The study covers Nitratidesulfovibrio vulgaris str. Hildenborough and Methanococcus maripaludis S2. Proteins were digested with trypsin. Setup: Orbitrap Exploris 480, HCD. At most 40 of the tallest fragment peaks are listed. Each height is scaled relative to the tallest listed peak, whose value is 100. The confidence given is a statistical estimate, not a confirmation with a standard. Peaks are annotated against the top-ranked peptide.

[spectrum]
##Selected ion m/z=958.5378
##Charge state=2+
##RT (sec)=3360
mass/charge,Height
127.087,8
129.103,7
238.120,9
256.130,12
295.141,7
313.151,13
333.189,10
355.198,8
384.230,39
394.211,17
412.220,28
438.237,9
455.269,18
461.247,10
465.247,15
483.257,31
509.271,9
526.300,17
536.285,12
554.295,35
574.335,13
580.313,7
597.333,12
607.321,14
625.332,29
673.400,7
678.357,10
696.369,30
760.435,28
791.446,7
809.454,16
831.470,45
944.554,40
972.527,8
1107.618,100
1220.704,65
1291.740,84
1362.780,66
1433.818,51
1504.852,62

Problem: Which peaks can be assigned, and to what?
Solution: a2 (127.087), b3-H2O (238.120), b3 (256.130), b4-H2O (295.141), b4 (313.151), y3 (333.189), internal-PTGV (355.198), b5-H2O (394.211), b5 (412.220), y4 (461.247), b6-H2O (465.247), b6 (483.257), a7 (526.300), b7-H2O (536.285), b7 (554.295), y5 (574.335), a8 (597.333), b8-H2O (607.321), b8 (625.332), y6 (673.400), b9-H2O (678.357), b9 (696.369), y7 (760.435), b10-H2O (791.446), b10 (809.454), y8 (831.470), y9 (944.554), y10 (1107.618), y11 (1220.704), y12 (1291.740), y13 (1362.780), y14 (1433.818), y15 (1504.852)

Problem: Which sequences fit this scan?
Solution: GPTGVAAAAIYIASVLQGTR 0.99

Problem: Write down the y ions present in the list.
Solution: y3, y4, y5, y6, y7, y8, y9, y10, y11, y12, y13, y14 and y15.